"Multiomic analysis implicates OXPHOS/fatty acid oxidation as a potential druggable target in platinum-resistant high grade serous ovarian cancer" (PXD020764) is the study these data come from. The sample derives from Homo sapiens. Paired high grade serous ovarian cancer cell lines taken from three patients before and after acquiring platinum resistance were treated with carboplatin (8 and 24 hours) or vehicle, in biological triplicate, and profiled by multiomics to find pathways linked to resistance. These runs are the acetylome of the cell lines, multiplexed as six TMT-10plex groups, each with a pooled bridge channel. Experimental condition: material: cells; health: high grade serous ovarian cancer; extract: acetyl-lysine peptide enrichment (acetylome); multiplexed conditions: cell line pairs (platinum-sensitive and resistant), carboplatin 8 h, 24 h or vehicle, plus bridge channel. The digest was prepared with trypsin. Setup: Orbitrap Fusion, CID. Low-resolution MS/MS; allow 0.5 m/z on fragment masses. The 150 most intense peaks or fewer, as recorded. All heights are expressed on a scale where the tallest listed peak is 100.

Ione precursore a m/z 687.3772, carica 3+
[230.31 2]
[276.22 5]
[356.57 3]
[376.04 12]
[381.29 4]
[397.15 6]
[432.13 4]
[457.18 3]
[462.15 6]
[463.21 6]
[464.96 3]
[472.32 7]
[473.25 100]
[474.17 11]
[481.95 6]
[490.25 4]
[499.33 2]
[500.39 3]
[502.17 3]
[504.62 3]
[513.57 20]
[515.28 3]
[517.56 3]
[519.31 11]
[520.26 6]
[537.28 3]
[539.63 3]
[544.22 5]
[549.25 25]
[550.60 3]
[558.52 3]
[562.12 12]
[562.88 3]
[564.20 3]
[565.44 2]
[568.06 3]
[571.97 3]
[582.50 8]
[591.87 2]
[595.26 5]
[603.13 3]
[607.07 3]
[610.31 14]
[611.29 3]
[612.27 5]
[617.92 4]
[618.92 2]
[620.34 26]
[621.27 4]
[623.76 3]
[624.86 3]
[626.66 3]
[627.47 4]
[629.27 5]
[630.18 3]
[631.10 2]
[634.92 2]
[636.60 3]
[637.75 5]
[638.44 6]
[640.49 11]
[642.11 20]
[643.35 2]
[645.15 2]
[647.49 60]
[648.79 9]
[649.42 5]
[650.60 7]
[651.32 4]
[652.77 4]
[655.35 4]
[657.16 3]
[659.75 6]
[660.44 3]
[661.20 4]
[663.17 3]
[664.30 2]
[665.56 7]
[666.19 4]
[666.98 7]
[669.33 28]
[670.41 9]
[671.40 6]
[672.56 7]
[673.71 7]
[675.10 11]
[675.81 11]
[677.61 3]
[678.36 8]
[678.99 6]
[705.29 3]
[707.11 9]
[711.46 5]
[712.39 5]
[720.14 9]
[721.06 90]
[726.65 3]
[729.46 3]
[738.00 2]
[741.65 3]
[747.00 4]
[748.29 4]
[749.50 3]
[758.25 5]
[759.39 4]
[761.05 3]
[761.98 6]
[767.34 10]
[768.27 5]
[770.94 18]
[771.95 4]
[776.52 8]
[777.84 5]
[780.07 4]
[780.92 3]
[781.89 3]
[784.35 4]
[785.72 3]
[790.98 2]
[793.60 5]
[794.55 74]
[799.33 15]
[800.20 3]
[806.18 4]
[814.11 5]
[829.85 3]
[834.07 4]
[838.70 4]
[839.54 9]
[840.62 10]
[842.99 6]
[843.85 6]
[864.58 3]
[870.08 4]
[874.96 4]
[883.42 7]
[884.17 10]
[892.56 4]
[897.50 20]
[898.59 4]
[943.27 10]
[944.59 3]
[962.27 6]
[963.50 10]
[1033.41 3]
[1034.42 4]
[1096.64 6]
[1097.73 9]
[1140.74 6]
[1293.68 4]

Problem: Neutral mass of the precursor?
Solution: 2059.110 Da, from (m/z − 1.00728) × 3.

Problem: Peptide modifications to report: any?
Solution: Yes. Mods: a TMT 6/10/11-plex tag on the N-terminus, acetylation on K8 and a TMT 6/10/11-plex tag on K12.

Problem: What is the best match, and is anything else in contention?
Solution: [+229.1629]-LEYDFPEK[+42.0106]FFPK[+229.1629]
Assignment confidence: highly likely

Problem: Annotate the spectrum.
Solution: 376.04 is y1, 473.25 is y2, 620.34 is y3, 767.34 is y4, 582.50 is y7²⁺, 472.32 is b2, 897.50 is b5, 562.12 is b7²⁺, 647.49 is b8²⁺, 721.06 is b9²⁺, 794.55 is b10²⁺, 474.17 is y2 iso1, 621.27 is y3 iso1, 768.27 is y4 iso1, 898.59 is b5 iso1

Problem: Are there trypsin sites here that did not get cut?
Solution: None were missed.

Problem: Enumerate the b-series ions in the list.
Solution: b2, b5, b7, b8, b9 and b10.